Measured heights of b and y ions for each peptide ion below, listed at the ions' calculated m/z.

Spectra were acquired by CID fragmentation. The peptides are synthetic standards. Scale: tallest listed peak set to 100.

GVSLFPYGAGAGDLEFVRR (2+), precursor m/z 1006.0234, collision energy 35
331.2201 <1> <y2>
357.2133 <1> <b4>
430.2885 <2> <y3>
504.2816 <3> <b5>
560.2989 <4> <y10^2+>
577.3569 <13> <y4>
595.8174 <2> <y11^2+>
601.3344 <1> <b6>
624.3282 <4> <y12^2+>
706.3995 <3> <y5>
754.3862 <37> <y14^2+>
764.3978 <2> <b7>
819.4835 <100> <y6>
821.4192 <7> <b8>
827.9205 <18> <y15^2+>
884.4625 <12> <y16^2+>
892.4564 <5> <b9>
918.9676 <3> <b18^2+>
927.9785 <14> <y17^2+>
934.5105 <4> <y7>
949.4778 <5> <b10>
977.5127 <3> <y18^2+>
991.5320 <9> <y8>
1020.5149 <2> <b11>
1062.5691 <3> <y9>
1077.5364 <2> <b12>
1119.5906 <5> <y10>
1190.6277 <3> <y11>
1192.5634 <21> <b13>
1247.6492 <5> <y12>
1305.6473 <1> <b14>
1410.7124 <2> <y13>
1434.6899 <3> <b15>
1507.7653 <14> <y14>
1581.7584 <1> <b16>
1654.8336 <2> <y15>
1680.8268 <1> <b17>
1767.9177 <1> <y16>
1836.9279 <12> <b18>
1854.9497 <5> <y17>

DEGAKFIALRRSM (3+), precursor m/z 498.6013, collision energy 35
150.0583 <1> <y1>
197.0994 <1> <y3^2+>
237.0903 <2> <y2>
245.0768 <7> <b2>
251.1188 <1> <b5^2+>
275.1499 <1> <y4^2+>
302.0983 <4> <b3>
331.6920 <1> <y5^2+>
367.2105 <3> <y6^2+>
373.1354 <4> <b4>
381.1951 <1> <b7^2+>
393.1915 <1> <y3>
416.7136 <3> <b8^2+>
423.7525 <3> <y7^2+>
473.2556 <2> <b9^2+>
497.2867 <1> <y8^2+>
549.2926 <1> <y4>
551.3062 <1> <b10^2+>
561.3342 <14> <y9^2+>
596.8528 <6> <y10^2+>
625.3635 <100> <y11^2+>
629.3568 <4> <b11^2+>
648.2988 <1> <b6>
672.8727 <6> <b12^2+>
689.8848 <2> <y12^2+>
733.4138 <1> <y6>
761.3828 <1> <b7>
832.4199 <1> <b8>
846.4978 <1> <y7>

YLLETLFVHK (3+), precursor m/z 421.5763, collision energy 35
147.1128 <1> <y1>
192.1237 <1> <y3^2+>
265.6579 <2> <y4^2+>
277.1547 <12> <b2>
284.1717 <1> <y2>
322.2000 <3> <y5^2+>
372.7238 <4> <y6^2+>
383.2401 <7> <y3>
390.2387 <1> <b3>
437.2451 <3> <y7^2+>
493.7871 <100> <y8^2+>
519.2813 <1> <b4>
530.3085 <5> <y4>
550.3292 <20> <y9^2+>
558.8080 <1> <b9^2+>
620.3290 <2> <b5>
643.3926 <1> <y5>
733.4131 <1> <b6>
744.4403 <3> <y6>
873.4828 <1> <y7>
880.4815 <1> <b7>

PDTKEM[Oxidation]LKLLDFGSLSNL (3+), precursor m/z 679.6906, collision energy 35
213.0870 <1> <b2>
246.1448 <6> <y2>
286.1397 <1> <b5^2+>
314.1347 <1> <b3>
333.1768 <5> <y3>
416.1995 <2> <b7^2+>
442.2296 <2> <b4>
446.2609 <4> <y4>
480.2469 <6> <b8^2+>
533.2930 <5> <y5>
536.7890 <7> <b9^2+>
571.2722 <5> <b5>
590.3144 <16> <y6>
593.3311 <23> <b10^2+>
603.8401 <5> <y11^2+>
650.8445 <25> <b11^2+>
660.3821 <35> <y12^2+>
718.3076 <6> <b6>
724.3787 <23> <b12^2+>
733.8998 <2> <y13^2+>
737.3828 <11> <y7>
752.8895 <7> <b13^2+>
796.4055 <33> <b14^2+>
798.4211 <6> <y14^2+>
831.3917 <15> <b7>
852.9475 <83> <b15^2+>
862.4686 <10> <y15^2+>
896.4635 <100> <b16^2+>
912.9924 <7> <y16^2+>
959.4866 <3> <b8>
965.4938 <3> <y9>
970.5059 <4> <y17^2+>
1072.5707 <1> <b9>
1078.5779 <2> <y10>
1185.6548 <1> <b10>
1206.6729 <1> <y11>
1300.6818 <1> <b11>
1319.7570 <1> <y12>
1447.7501 <1> <b12>
1504.7716 <1> <b13>

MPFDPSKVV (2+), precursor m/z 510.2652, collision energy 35
217.1547 <12> <y2>
229.1005 <6> <b2>
265.1708 <4> <y5^2+>
345.2496 <2> <y3>
376.1689 <10> <b3>
396.2185 <5> <y7^2+>
402.1915 <7> <b7^2+>
432.2816 <12> <y4>
444.7449 <46> <y8^2+>
451.7257 <100> <b8^2+>
491.1959 <33> <b4>
529.3344 <32> <y5>
588.2487 <1> <b5>
644.3614 <10> <y6>
675.2807 <6> <b6>
791.4298 <13> <y7>
803.3756 <37> <b7>
888.4825 <13> <y8>
902.4440 <19> <b8>

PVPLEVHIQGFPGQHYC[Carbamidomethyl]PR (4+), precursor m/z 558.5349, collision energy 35
175.1190 <1> <y1>
197.1284 <100> <b2>
216.6048 <1> <y3^2+>
272.1717 <3> <y2>
287.4659 <1> <y6^3+>
294.1812 <1> <b3>
298.1365 <1> <y4^2+>
366.6660 <8> <y5^2+>
386.7213 <6> <b7^2+>
387.8468 <1> <y9^3+>
406.8539 <2> <y10^3+>
432.2024 <5> <y3>
443.2633 <4> <b8^2+>
449.5401 <1> <y11^3+>
459.2060 <1> <y7^2+>
487.2348 <9> <y12^3+>
507.7323 <16> <y8^2+>
532.9211 <9> <y13^3+>
535.8033 <6> <b10^2+>
536.3079 <22> <b5>
546.2913 <16> <b15^3+>
581.2665 <2> <y9^2+>
595.2657 <10> <y4>
608.9581 <15> <y15^3+>
609.3375 <15> <b11^2+>
609.7773 <24> <y10^2+>
635.3763 <3> <b6>
646.6528 <19> <y16^3+>
653.9893 <2> <b17^3+>
673.8066 <30> <y11^2+>
679.0037 <6> <y17^3+>
686.3403 <2> <b18^3+>
686.3746 <2> <b13^2+>
712.0266 <26> <y18^3+>
730.3486 <21> <y12^2+>
732.3246 <9> <y5>
750.4039 <2> <b14^2+>
772.4352 <2> <b7>
798.8781 <22> <y13^2+>
860.3832 <1> <y6>
885.5193 <1> <b8>
917.4047 <1> <y7>
969.4756 <1> <y16^2+>
1014.4574 <6> <y8>
1018.0020 <1> <y17^2+>
1070.5994 <1> <b10>
1161.5259 <1> <y9>

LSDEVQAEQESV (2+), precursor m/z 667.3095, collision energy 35
201.1234 <1> <b2>
205.1183 <5> <y2>
316.1503 <4> <b3>
334.1609 <6> <y3>
445.1929 <23> <b4>
462.2195 <63> <y4>
544.2613 <71> <b5>
591.2620 <49> <y5>
662.2991 <1> <y6>
672.3199 <6> <b6>
743.3570 <55> <b7>
790.3577 <76> <y7>
872.3996 <100> <b8>
889.4261 <17> <y8>
1000.4582 <22> <b9>
1018.4688 <2> <y9>
1129.5007 <25> <b10>
1133.4957 <1> <y10>
1216.5328 <6> <b11>

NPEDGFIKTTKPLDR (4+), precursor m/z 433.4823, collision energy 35
175.1190 <4> <y1>
202.1186 <1> <y3^2+>
210.1308 <1> <y5^3+>
212.1030 <2> <b2>
243.8133 <1> <y6^3+>
250.6450 <13> <y4^2+>
277.4959 <1> <y7^3+>
290.1459 <1> <y2>
314.6925 <2> <y5^2+>
320.1942 <6> <y8^3+>
341.1456 <4> <b3>
357.8889 <4> <y9^3+>
365.2163 <2> <y6^2+>
403.2299 <43> <y3>
406.9117 <2> <y10^3+>
411.2154 <5> <b11^3+>
415.7402 <20> <y7^2+>
451.2243 <2> <b8^2+>
456.1725 <3> <b4>
464.2611 <20> <y12^3+>
479.7876 <3> <y8^2+>
481.2610 <1> <b13^3+>
500.2827 <10> <y4>
501.7482 <100> <b9^2+>
507.2754 <35> <y13^3+>
513.1940 <3> <b5>
519.6033 <3> <b14^3+>
536.3297 <5> <y9^2+>
539.6263 <56> <y14^3+>
552.2720 <14> <b10^2+>
609.8639 <1> <y10^2+>
616.3195 <3> <b11^2+>
628.3777 <1> <y5>
638.3746 <3> <y11^2+>
660.2624 <1> <b6>
695.8881 <1> <y12^2+>
760.4094 <1> <y13^2+>
773.3464 <1> <b7>
830.4730 <1> <y7>
901.4414 <1> <b8>
1002.4891 <1> <b9>
1071.6521 <1> <y9>
1103.5367 <1> <b10>

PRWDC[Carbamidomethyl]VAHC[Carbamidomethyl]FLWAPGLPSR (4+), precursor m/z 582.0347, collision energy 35
175.1190 <2> <y1>
180.1055 <1> <y3^2+>
236.6475 <1> <y4^2+>
254.1611 <1> <b2>
262.1510 <1> <y2>
265.1583 <1> <y5^2+>
278.1373 <1> <b4^2+>
313.6847 <60> <y6^2+>
341.4923 <2> <b8^3+>
349.2032 <5> <y7^2+>
358.1527 <1> <b5^2+>
359.2037 <14> <y3>
394.8359 <1> <b9^3+>
407.6869 <2> <b6^2+>
440.2405 <1> <b3>
442.2429 <2> <y8^2+>
443.2054 <2> <b7^2+>
472.2878 <6> <y4>
480.9117 <2> <y12^3+>
498.7849 <2> <y9^2+>
504.5907 <5> <y13^3+>
529.3093 <14> <y5>
537.6135 <9> <y14^3+>
543.5798 <19> <b12^3+>
567.2589 <44> <b13^3+>
591.7502 <2> <b9^2+>
599.6098 <2> <b14^3+>
618.6169 <5> <b15^3+>
626.3621 <41> <y6>
629.2994 <1> <y16^3+>
652.3344 <1> <y11^2+>
656.3116 <13> <b16^3+>
688.6625 <3> <b17^3+>
697.3992 <4> <y7>
715.2980 <3> <b5>
717.6732 <2> <b18^3+>
720.8639 <2> <y12^2+>
721.8265 <16> <b11^2+>
743.3596 <5> <y18^3+>
756.3824 <5> <y13^2+>
805.9166 <2> <y14^2+>
814.8661 <18> <b12^2+>
850.3846 <100> <b13^2+>
883.4785 <1> <y8>
885.4036 <1> <b7>
885.9320 <1> <y15^2+>
927.4218 <5> <b15^2+>
943.4454 <1> <y16^2+>
983.9638 <1> <b16^2+>
996.5625 <1> <y9>
1032.4902 <1> <b17^2+>
1076.0062 <1> <b18^2+>

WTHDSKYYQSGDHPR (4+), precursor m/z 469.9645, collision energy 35
137.0817 <1> <y3^3+>
175.1190 <1> <y1>
175.4240 <1> <y4^3+>
194.4312 <1> <y5^3+>
205.1190 <4> <y3^2+>
213.1002 <1> <b3^2+>
223.4419 <1> <y6^3+>
252.4539 <1> <b6^3+>
262.6324 <1> <y4^2+>
266.1281 <1> <y7^3+>
272.1717 <8> <y2>
288.1343 <2> <b2>
291.1432 <1> <y5^2+>
314.1297 <1> <b5^2+>
320.4825 <1> <y8^3+>
334.6592 <2> <y6^2+>
361.1628 <2> <b8^3+>
374.8369 <6> <y9^3+>
378.1772 <1> <b6^2+>
398.6884 <19> <y7^2+>
409.2306 <4> <y3>
425.1932 <1> <b3>
446.5460 <100> <y11^3+>
451.8668 <4> <b11^3+>
459.7089 <1> <b7^2+>
480.2201 <7> <y8^2+>
484.8883 <5> <y12^3+>
490.2091 <1> <b12^3+>
524.2576 <8> <y4>
530.5746 <51> <y13^3+>
540.2201 <18> <b4>
541.2405 <8> <b8^2+>
561.7518 <16> <y9^2+>
564.2571 <24> <y14^3+>
581.2791 <3> <y5>
625.7993 <1> <y10^2+>
627.2521 <1> <b5>
648.7858 <1> <b10^2+>
668.3110 <3> <y6>
669.3153 <3> <y11^2+>
677.2966 <1> <b11^2+>
726.8287 <6> <y12^2+>
734.8101 <3> <b12^2+>
755.3471 <1> <b6>
796.3696 <1> <y7>
803.3395 <1> <b13^2+>
918.4105 <1> <b7>
959.4330 <1> <y8>
1081.4738 <1> <b8>
1122.4963 <1> <y9>

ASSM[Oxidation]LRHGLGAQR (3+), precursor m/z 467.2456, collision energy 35
152.0924 <1> <y2^2+>
159.0764 <5> <b2>
175.1190 <3> <y1>
216.1217 <1> <y4^2+>
246.1084 <1> <b3>
272.6637 <1> <y5^2+>
301.1745 <1> <y6^2+>
303.1775 <2> <y2>
369.7039 <10> <y7^2+>
374.2146 <5> <y3>
393.1439 <13> <b4>
400.1976 <27> <b7^2+>
428.7083 <23> <b8^2+>
431.2361 <43> <y4>
447.7545 <40> <y8^2+>
485.2504 <27> <b9^2+>
504.2965 <22> <y9^2+>
506.2279 <3> <b5>
513.7611 <6> <b10^2+>
544.3202 <14> <y5>
549.2797 <3> <b11^2+>
577.8142 <27> <y10^2+>
601.3416 <28> <y6>
613.3090 <12> <b12^2+>
621.3302 <100> <y11^2+>
662.3290 <7> <b6>
664.8463 <32> <y12^2+>
738.4006 <4> <y7>
799.3879 <4> <b7>
856.4094 <1> <b8>

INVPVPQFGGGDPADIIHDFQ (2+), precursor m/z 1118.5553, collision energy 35
327.2027 <1> <b3>
409.1718 <2> <y3>
424.2554 <3> <b4>
523.3239 <13> <b5>
546.2307 <6> <y4>
614.2856 <1> <y11^2+>
620.3766 <1> <b6>
659.3148 <16> <y5>
671.3071 <1> <y13^2+>
744.8413 <1> <y14^2+>
748.4352 <3> <b7>
772.3988 <8> <y6>
808.8706 <9> <y15^2+>
857.3970 <88> <y16^2+>
887.4258 <5> <y7>
895.5036 <7> <b8>
906.9312 <2> <y17^2+>
952.5251 <3> <b9>
955.4576 <100> <y18^2+>
958.4629 <1> <y8>
971.9865 <14> <b19^2+>
1004.9918 <35> <y19^2+>
1009.5466 <3> <b10>
1045.5208 <23> <b20^2+>
1055.5156 <43> <y9>
1062.0133 <3> <y20^2+>
1066.5680 <2> <b11>
1170.5426 <3> <y10>
1181.5950 <14> <b12>
1227.5641 <5> <y11>
1278.6477 <1> <b13>
1284.5854 <6> <y12>
1341.6069 <18> <y13>
1349.6848 <2> <b14>
1464.7118 <4> <b15>
1488.6754 <11> <y14>
1577.7958 <3> <b16>
1616.7340 <3> <y15>
1690.8799 <4> <b17>
1713.7867 <67> <y16>
1812.8551 <1> <y17>
1827.9388 <2> <b18>
1909.9080 <7> <y18>
1942.9657 <1> <b19>

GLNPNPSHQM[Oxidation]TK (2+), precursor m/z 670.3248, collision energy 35
248.1605 <1> <y2>
285.1557 <4> <b3>
374.1763 <1> <y6^2+>
382.2085 <1> <b4>
395.1959 <2> <y3>
409.2012 <1> <b8^2+>
422.7027 <3> <y7^2+>
473.2305 <1> <b9^2+>
479.7242 <7> <y8^2+>
496.2514 <16> <b5>
523.2545 <5> <y4>
528.2505 <100> <y9^2+>
546.7482 <1> <b10^2+>
585.2720 <45> <y10^2+>
593.3042 <1> <b6>
597.2720 <2> <b11^2+>
641.8141 <2> <y11^2+>
660.3134 <16> <y5>
680.3362 <1> <b7>
747.3454 <3> <y6>
817.3951 <6> <b8>
844.3982 <53> <y7>
945.4537 <3> <b9>
958.4411 <5> <y8>
1055.4939 <33> <y9>
1092.4891 <3> <b10>
1169.5367 <1> <y10>
1193.5367 <3> <b11>

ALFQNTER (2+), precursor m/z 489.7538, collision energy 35
175.1190 <2> <y1>
185.1284 <10> <b2>
260.1297 <1> <y4^2+>
304.1616 <3> <y2>
324.1590 <1> <y5^2+>
332.1969 <7> <b3>
397.6932 <100> <y6^2+>
405.2092 <5> <y3>
454.2352 <6> <y7^2+>
460.2554 <6> <b4>
519.2521 <18> <y4>
574.2984 <2> <b5>
647.3107 <24> <y5>
675.3461 <1> <b6>
794.3792 <47> <y6>
804.3887 <1> <b7>
907.4632 <1> <y7>